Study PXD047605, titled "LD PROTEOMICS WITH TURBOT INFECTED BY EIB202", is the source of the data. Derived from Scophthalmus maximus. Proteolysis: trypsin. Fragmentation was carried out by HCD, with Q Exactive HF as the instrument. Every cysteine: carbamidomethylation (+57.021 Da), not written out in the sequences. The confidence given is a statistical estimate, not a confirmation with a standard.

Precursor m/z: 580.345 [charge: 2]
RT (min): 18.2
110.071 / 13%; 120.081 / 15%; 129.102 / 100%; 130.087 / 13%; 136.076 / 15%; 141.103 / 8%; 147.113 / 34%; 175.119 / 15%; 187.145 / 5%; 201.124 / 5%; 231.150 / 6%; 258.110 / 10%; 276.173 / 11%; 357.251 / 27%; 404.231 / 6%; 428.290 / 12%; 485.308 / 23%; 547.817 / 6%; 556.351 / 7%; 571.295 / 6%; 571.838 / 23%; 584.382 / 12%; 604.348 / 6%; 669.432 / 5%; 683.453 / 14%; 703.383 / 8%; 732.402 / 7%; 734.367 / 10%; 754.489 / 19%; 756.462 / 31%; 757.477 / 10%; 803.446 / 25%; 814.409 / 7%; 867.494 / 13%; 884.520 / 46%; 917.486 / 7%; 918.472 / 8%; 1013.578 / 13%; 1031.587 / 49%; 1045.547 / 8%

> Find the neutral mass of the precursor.
Take the m/z, subtract 1.00728, multiply what remains by 2, and you get 1158.675 Da.

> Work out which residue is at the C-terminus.
Lysine, i.e. K.

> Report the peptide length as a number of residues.
Number of residues: 10.

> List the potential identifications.
#1 KFQSLQAPLK 0.99

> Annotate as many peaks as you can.
129.102 → y1-H2O
1031.587 → y9
884.520 → y8
147.113 → y1
756.462 → y7
357.251 → y3
803.446 → b7
571.838 → p-NH3++
120.081 → immonium F
130.087 → y1-NH3
1013.578 → b9
867.494 → y8-NH3
428.290 → y4
276.173 → b2
556.351 → y5
732.402 → b6
604.348 → b5
404.231 → b3
669.432 → y6
201.124 → internal-SL